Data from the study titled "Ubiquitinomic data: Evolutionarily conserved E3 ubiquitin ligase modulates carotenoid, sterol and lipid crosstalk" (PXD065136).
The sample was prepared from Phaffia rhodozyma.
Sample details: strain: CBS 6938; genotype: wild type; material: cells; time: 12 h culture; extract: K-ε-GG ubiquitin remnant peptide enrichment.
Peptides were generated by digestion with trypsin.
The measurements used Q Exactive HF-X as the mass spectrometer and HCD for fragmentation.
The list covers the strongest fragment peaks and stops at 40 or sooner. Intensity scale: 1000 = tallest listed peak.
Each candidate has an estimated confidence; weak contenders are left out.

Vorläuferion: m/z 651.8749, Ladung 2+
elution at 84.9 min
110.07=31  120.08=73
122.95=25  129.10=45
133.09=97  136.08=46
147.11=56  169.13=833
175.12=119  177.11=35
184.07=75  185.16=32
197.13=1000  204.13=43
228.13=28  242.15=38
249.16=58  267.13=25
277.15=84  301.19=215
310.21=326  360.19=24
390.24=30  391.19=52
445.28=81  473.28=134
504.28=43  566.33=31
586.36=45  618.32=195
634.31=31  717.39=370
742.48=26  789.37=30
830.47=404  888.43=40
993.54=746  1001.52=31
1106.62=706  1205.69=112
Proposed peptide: PVIYLVNLSER - 99%
Modified residues: none
Elemental formula: C60H99N15O17
Calculated mass: 1301.7343 Da
Taxon: Phaffia rhodozyma
Order not shown by the fragments: S9-E10
Fragment annotation:
m/z 197.13: b2
m/z 169.13: a2
m/z 993.54: y8
m/z 1106.62: y9
m/z 830.47: y7
m/z 717.39: y6
m/z 310.21: b3
m/z 618.32: y5
m/z 473.28: b4
m/z 175.12: y1
m/z 1205.69: y10
m/z 277.15: internal IY
m/z 445.28: a4
m/z 249.16: internal IY-CO
m/z 391.19: y3
m/z 136.08: imm. Y
m/z 586.36: b5
m/z 504.28: y4
m/z 390.24: internal IYL
m/z 228.13: internal NL